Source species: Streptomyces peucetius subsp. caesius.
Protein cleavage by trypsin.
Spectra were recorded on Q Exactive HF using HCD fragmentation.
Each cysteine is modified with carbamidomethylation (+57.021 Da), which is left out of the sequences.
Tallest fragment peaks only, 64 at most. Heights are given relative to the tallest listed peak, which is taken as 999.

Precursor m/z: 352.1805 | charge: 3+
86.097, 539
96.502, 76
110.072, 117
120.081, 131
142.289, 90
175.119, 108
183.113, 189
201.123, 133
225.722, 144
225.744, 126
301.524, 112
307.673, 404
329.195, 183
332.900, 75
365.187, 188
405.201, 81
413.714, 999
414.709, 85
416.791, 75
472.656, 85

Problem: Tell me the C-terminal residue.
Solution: R (arginine).

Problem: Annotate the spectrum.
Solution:
175.119 → y1
329.195 → y3
307.673 → y5^2
365.187 → y6^2
413.714 → y7^2
405.201 → y7-NH3^2
201.123 → a2
86.097 → imm(L/I)

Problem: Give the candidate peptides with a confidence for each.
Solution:
  LDPDREPGR: confident, 99%

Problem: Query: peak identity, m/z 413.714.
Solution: Identity of m/z 413.714: y7^2 - the last 7 residues (PDREPGR), charge 2+.